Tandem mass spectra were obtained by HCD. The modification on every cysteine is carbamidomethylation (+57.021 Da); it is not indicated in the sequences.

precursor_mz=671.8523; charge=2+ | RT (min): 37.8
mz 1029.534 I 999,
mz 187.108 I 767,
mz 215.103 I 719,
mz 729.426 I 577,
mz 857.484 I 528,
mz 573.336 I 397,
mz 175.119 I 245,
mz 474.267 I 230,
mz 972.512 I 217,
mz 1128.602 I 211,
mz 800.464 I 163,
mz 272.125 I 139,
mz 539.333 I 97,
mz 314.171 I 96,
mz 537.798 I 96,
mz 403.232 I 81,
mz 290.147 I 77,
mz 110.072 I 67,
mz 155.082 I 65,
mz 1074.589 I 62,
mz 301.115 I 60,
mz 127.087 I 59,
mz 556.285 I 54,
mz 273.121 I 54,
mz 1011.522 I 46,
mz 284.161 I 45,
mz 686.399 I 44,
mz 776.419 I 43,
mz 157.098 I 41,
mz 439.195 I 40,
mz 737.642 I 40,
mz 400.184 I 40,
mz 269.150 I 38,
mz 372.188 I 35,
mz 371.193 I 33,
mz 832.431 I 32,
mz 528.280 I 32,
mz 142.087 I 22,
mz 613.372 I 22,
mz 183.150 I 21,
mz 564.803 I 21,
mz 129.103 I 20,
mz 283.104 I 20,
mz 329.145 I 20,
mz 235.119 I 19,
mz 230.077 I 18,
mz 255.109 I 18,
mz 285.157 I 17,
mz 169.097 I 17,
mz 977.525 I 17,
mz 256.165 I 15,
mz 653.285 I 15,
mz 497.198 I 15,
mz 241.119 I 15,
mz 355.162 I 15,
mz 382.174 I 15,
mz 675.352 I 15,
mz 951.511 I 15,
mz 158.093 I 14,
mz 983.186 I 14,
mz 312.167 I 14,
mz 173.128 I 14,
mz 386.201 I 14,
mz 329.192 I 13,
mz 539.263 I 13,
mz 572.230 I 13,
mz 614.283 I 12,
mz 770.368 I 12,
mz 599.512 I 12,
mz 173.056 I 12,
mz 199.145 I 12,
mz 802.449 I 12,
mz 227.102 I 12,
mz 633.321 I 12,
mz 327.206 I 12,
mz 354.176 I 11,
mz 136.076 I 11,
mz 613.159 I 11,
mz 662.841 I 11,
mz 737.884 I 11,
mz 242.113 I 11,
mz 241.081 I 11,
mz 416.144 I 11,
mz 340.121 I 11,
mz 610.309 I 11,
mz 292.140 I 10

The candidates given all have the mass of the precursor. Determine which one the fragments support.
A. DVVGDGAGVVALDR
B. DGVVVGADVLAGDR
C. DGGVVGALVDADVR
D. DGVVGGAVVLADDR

A fits best.

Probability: 0.99
Peak labels:
175.119,y1 +R
290.147,y2 +D
403.232,y3 +L
474.267,y4 +A
573.336,y5 +V
729.426,y7 +GV
800.464,y8 +A
857.484,y9 +G
972.512,y10 +D
1029.534,y11 +G
1128.602,y12 +V
564.803,y12 2+
215.103,b2 +DV
314.171,b3 +V
371.193,b4 +G
614.283,b7 +DGA
770.368,b9 +GV
158.093,y1-NH3
273.121,y2-NH3
386.201,y3-NH3
1011.522,y11-H2O
653.285,b8-H2O
187.108,a2
662.841,precursor-H2O 2+
129.103,int(VG-CO)
157.098,int(VG)
173.056,int(GD)
199.145,int(VV)
230.077,int(GDG)
256.165,int(VVG)
272.125,int(VGD)
285.157,int(GAGV)
301.115,int(GDGA)
327.206,int(AGVV)
329.145,int(VGDG)